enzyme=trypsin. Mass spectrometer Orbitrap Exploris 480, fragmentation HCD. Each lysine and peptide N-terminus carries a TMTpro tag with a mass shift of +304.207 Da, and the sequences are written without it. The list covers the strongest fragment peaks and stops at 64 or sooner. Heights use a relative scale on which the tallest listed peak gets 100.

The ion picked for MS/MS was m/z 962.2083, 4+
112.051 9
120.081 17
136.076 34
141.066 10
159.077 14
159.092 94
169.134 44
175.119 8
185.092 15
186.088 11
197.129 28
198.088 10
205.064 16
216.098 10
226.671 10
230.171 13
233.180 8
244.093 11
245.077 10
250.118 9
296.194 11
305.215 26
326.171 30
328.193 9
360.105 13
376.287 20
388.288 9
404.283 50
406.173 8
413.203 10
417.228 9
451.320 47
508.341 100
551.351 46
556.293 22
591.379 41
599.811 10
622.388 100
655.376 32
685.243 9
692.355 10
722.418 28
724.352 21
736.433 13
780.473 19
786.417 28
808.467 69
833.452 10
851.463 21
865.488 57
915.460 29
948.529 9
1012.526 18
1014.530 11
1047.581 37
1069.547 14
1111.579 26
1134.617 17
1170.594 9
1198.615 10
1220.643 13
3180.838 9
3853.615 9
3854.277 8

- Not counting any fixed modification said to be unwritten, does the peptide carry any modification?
  Yes. Modification entry: oxidation on M6 and oxidation on M27.

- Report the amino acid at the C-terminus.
  It is lysine (K).

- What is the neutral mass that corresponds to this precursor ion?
  Neutral mass = 4 × (m/z − 1.00728) = 3844.804 Da.

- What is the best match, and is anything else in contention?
  VFAWGM(ox)GTNYQLGTGQDEDAWSPVEMM(ox)GK
ID confidence: very high, 98%

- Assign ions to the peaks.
  imm. F (120.081); imm. Y (136.076); internal GT-H2O (141.066); internal GT (159.077); imm. W (159.092); internal PV-CO (169.134); internal SP (185.092); internal GQ (186.088); internal PV (197.129); internal TN-H2O (198.088); internal GM(ox) (205.064); internal TN (216.098); internal QD (244.093); internal DE (245.077); y3-CH4SO++ (296.194); tag ion (305.215); internal PVE (326.171); y3++ (328.193); internal DED (360.105); a1 (376.287); b1 (404.283); internal NYQ (406.173); internal SPVE (413.203); y1 (451.320); y2 (508.341); b2 (551.351); y7++ (556.293); y3-CH4SO (591.379); y8++ (599.811); b3 (622.388); y3 (655.376); y4-CH4SO (722.418); a4 (780.473); y4 (786.417); b4 (808.467); y5-CH4SO (851.463); b5 (865.488); y5 (915.460); b6-CH4SO (948.529); b6 (1012.526); y6 (1014.530); y7-CH4SO (1047.581); b7 (1069.547); y7 (1111.579); y8-CH4SO (1134.617); b8 (1170.594); y8 (1198.615); b9-CH4SO (1220.643)